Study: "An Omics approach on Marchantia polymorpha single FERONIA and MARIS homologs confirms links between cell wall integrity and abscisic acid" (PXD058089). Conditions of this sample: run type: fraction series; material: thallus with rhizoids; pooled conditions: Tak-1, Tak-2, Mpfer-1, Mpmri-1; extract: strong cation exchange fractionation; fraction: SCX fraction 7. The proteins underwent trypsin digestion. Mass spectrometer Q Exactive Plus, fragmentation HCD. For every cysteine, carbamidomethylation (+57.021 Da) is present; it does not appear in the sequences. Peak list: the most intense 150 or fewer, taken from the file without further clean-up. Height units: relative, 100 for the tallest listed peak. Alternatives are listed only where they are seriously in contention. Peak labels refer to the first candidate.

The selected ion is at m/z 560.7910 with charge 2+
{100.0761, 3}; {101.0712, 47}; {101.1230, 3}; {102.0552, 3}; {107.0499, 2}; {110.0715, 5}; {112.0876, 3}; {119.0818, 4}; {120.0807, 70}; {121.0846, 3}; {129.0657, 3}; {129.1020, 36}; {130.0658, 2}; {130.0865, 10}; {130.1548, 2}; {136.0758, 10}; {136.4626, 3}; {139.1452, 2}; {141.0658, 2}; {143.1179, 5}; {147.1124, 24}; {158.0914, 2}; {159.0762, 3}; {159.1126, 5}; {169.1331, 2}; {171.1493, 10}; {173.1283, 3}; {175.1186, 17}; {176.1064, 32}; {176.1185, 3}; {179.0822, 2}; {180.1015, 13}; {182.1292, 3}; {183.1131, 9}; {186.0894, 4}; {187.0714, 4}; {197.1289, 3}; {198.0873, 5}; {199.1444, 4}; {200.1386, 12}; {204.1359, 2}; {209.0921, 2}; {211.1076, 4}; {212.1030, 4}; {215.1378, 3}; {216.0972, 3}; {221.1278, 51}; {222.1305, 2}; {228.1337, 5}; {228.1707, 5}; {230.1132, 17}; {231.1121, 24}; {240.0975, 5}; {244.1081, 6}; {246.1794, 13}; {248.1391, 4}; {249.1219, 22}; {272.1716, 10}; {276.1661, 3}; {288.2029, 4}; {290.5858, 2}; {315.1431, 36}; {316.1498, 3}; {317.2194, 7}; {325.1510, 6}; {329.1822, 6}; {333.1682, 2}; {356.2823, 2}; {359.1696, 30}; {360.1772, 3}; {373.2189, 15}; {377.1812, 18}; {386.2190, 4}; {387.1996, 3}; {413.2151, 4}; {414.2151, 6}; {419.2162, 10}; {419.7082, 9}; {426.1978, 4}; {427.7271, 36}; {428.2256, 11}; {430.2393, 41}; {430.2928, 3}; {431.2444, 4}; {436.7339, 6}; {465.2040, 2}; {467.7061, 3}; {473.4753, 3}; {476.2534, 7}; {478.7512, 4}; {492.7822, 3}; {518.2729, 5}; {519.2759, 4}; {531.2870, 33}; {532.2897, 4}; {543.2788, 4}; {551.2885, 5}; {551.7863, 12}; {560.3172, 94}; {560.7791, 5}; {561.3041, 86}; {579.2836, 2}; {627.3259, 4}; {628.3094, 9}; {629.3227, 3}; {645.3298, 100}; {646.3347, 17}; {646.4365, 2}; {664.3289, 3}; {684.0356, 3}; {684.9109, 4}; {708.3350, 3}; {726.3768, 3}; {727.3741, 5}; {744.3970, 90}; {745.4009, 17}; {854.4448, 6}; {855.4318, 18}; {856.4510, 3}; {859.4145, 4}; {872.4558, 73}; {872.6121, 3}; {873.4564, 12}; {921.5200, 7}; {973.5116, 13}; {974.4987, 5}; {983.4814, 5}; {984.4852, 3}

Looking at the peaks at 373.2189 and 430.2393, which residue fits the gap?
Gap of 57.0204 observed, consistent with residue mass 57.0215 for glycine (G).

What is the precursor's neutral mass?
With 1.00728 as the proton mass, (m/z − 1.00728) × 2 = 1119.567 Da.

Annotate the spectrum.
m/z 101.0712: imm. Q
m/z 112.0876: imm. R-NH3
m/z 120.0807: imm. F
m/z 121.0846: imm. F isotope
m/z 141.0658: TG-H2O internal
m/z 158.0914: y1-NH3
m/z 159.0762: TG internal
m/z 175.1186: y1
m/z 198.0873: NT-H2O internal
m/z 200.1386: QV-CO internal
m/z 212.1030: TQ-H2O internal
m/z 216.0972: NT internal
m/z 221.1278: a2
m/z 222.1305: a2 isotope
m/z 228.1337: QV internal
m/z 230.1132: TQ internal
m/z 231.1121: b2-H2O
m/z 249.1219: b2
m/z 276.1661: y2
m/z 329.1822: TQV internal
m/z 359.1696: b3-H2O
m/z 373.2189: y3
m/z 377.1812: b3
m/z 413.2151: y4-NH3
m/z 427.7271: y8-H2O++
m/z 428.2256: y8-H2O++ isotope
m/z 430.2393: y4
m/z 431.2444: y4 isotope
m/z 436.7339: y8++
m/z 476.2534: b4
m/z 531.2870: y5
m/z 532.2897: y5 isotope
m/z 551.7863: prec-H2O++
m/z 627.3259: y6-H2O
m/z 628.3094: y6-NH3
m/z 645.3298: y6
m/z 646.3347: y6 isotope
m/z 727.3741: y7-NH3
m/z 744.3970: y7
m/z 745.4009: y7 isotope
m/z 854.4448: y8-H2O
m/z 855.4318: y8-NH3
m/z 872.4558: y8
m/z 873.4564: y8 isotope
m/z 973.5116: y9

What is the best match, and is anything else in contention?
* FTQVNTGPTR: very strong, 99%

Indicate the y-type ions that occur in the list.
y1, y2, y3, y4, y5, y6, y7, y8 and y9.

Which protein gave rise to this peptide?
histidine kinase (Mp_4g11010, A0AAF6B8N5), residues 607 to 616; it is shared, with other genes numbering 1.